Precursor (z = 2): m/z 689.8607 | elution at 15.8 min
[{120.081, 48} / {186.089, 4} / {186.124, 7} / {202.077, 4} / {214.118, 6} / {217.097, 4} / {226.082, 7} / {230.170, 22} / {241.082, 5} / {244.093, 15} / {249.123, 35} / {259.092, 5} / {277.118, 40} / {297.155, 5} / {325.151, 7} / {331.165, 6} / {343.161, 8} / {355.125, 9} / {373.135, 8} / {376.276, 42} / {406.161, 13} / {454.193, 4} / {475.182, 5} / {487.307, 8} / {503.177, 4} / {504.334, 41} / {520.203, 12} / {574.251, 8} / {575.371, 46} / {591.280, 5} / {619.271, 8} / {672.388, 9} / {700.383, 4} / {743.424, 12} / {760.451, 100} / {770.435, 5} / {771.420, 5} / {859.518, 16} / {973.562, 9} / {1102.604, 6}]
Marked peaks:
F immonium	120.08
int. AN	186.09
int. NV-CO	186.12
int. NV	214.12
int. EN-H2O	226.08
cleaved tag	230.17
int. EE-H2O	241.08
int. EN	244.09
a2	249.12
int. EE	259.09
b2	277.12
int. ENV-H2O	325.15
int. ENV	343.16
int. EEN-H2O	355.13
int. EEN	373.14
y1	376.28
b3	406.16
y2-NH3	487.31
b4-NH3	503.18
y2	504.33
b4	520.20
y3	575.37
a5	591.28
b5	619.27
y4-NH3	672.39
y5-NH3	743.42
y5	760.45
y6	859.52
y7	973.56
y8	1102.60
Rank 1: FEENVANAQK(+229.16) - 99%
Error: -1.7 ppm; Explained intensity: 92%; Backbone bonds with an ion: 7 of 9; Source protein: Damage-inducible protein DinB (EU348_10915, A0A411DMR8); Observed mass: 1377.707 Da

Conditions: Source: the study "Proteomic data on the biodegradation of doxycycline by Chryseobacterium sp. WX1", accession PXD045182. Sample organism: Chryseobacterium sp. P567. Conditions of this sample: strain: WX1; material: cells; time: 24 h; medium: doxycycline degradation medium. Peptides were produced with trypsin as the protease. The peptide ions were fragmented by HCD; the mass spectrometer was Orbitrap Exploris 480.